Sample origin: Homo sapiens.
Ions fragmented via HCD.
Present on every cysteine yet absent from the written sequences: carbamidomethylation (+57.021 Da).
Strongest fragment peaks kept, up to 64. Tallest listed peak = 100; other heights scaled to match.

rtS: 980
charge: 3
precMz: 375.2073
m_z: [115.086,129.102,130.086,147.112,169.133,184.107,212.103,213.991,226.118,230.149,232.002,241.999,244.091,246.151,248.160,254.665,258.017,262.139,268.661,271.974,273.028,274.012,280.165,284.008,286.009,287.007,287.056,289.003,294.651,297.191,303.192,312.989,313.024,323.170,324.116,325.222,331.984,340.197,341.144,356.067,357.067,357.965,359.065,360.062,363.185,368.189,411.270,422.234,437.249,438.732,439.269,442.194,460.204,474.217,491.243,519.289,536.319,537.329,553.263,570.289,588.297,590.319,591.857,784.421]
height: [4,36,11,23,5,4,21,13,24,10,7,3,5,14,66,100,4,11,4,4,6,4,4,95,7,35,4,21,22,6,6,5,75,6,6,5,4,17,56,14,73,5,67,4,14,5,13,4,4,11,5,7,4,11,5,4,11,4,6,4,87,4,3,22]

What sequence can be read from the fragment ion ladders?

Given a precursor m/z of 375.2073 and a charge of 3+, the neutral mass equals 1122.600 Da.

y ions read from the C-terminal end; the starting point is water plus a proton (19.018):
y1 147.112: +128.094 = K
y2 248.160: +101.048 = T
y3 363.185: +115.025 = D
y4 491.243: +128.058 = Q
y5 588.297: +97.054 = P
y7 784.421: +196.124 = possibly P + V (order not shown)
MH+ minus the last y ion: 339.19 = a stretch of undetermined residues

From the N-terminus, the b series, with one proton (1.007) as its origin:
b2 212.103: +211.096 = possibly N + P (order not shown)
b3 340.197: +128.094 = K
b4 437.249: +97.052 = P
b5 536.319: +99.070 = V

From these steps alone: [211.096 Da]KPVPQDTK.

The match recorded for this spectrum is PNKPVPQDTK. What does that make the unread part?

211.096 Da is PN, whose residues add up to 211.096.
The whole peptide comes to 1122.603 Da, against 1122.600 measured.

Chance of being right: 99%
Assignments: 588.297 (y5), 248.160 (y2), 341.144 (int(PQD)), 129.102 (y1-H2O), 147.112 (y1), 784.421 (y7), 294.651 (y5++), 212.103 (b2), 340.197 (b3), 363.185 (y3), 130.086 (y1-NH3), 536.319 (b5), 438.732 (b8++), 474.217 (y4-NH3), 230.149 (y2-H2O), 442.194 (int(PQDT)), 323.170 (b3-NH3), 491.243 (y4), 439.269 (int(NKPV)), 325.222 (int(KPV)), 437.249 (b4), 184.107 (a2), 570.289 (y5-H2O), 268.661 (b5++), 519.289 (b5-NH3)